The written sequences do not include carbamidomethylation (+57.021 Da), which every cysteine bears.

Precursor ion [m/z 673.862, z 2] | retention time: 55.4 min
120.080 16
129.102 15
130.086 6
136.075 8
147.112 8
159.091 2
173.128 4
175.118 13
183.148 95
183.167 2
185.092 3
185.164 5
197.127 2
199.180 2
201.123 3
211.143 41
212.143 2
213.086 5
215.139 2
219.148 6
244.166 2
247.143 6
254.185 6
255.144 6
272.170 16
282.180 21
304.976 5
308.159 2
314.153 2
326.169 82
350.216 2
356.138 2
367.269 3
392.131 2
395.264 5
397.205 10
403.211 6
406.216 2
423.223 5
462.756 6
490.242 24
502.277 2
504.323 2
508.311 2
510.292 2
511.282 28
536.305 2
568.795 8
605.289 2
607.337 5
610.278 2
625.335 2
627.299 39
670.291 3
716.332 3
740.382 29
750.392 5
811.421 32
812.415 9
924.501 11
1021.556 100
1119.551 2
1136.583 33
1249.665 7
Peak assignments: {"y1": 175.118, "a2": 183.148, "DP-CO internal": 185.092, "b2": 211.143, "DP internal": 213.086, "y2-NH3": 255.144, "y2": 272.170, "PLA internal": 282.180, "b3-H2O": 308.159, "b3": 326.169, "HSM internal": 356.138, "PLAL internal": 395.264, "y7-H2O^2": 397.205, "y3": 403.211, "y7^2": 406.216, "b4": 423.223, "y8^2": 462.756, "y4": 490.242, "y9-H2O^2": 502.277, "a5": 508.311, "y9^2": 511.282, "b5": 536.305, "y10^2": 568.795, "b6": 607.337, "y5-NH3": 610.278, "y11^2": 625.335, "y5": 627.299, "y6": 740.382, "y7": 811.421, "y8": 924.501, "y9": 1021.556, "y10-NH3": 1119.551, "y10": 1136.583, "y11": 1249.665}
Rank 1: PLDPLALHSMPR (99%)
PTMs: none
Elemental formula: C60H99N17O16S
Bond coverage: 11 of 11
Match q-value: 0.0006
Taxon: Mus musculus
Neutral mass: 1345.709 Da

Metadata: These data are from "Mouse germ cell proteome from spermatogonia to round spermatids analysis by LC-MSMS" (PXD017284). The sample comes from Mus musculus. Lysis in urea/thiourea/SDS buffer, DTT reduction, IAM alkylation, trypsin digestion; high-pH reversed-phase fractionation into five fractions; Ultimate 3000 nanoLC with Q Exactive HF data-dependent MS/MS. Sample conditions: material: male germ cells; fraction: fraction 4. Proteins were proteolysed with trypsin. Setup: Q Exactive HF, HCD.